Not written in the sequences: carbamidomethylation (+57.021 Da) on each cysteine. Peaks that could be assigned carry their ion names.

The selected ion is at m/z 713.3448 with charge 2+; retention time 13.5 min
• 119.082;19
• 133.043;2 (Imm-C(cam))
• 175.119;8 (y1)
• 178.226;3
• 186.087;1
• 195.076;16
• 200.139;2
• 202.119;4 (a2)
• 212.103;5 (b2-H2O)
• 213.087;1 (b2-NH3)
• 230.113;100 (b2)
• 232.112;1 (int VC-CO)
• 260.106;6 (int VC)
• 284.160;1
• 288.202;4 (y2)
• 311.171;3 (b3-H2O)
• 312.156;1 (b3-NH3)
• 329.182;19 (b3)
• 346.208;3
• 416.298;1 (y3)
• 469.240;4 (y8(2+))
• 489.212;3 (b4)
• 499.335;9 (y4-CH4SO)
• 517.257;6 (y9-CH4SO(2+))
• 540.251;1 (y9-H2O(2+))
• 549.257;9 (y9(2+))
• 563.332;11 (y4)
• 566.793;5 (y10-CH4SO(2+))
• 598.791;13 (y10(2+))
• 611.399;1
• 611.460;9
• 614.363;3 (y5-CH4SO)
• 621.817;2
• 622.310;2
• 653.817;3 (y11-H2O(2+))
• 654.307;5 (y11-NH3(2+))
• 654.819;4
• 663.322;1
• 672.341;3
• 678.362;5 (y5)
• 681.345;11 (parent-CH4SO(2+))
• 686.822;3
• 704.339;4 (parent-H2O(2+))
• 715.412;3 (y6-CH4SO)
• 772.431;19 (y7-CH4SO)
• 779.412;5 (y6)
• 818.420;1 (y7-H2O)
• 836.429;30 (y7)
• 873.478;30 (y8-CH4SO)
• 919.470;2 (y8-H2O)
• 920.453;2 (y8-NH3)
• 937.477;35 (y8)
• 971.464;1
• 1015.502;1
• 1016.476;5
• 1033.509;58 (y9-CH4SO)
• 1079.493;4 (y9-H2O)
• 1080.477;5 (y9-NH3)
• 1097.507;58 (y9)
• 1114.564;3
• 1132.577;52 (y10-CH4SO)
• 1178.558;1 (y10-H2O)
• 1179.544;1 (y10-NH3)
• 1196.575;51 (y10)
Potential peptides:
  TQVCTGTDM[Oxidation]KLR [high, 99%]
Explained intensity: 88%
Backbone bonds with an ion: 10 of 11
Protein's organism: Homo sapiens
Precursor neutral mass: 1424.675 Da
Termini: one end was not made by the enzyme
Order taken from the database: T1-Q2

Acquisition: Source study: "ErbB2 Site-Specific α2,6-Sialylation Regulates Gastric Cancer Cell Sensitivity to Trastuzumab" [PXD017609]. The material is from Homo sapiens. Peptides were generated by digestion with trypsin. The peptide ions were fragmented by HCD; the mass spectrometer was Orbitrap Fusion.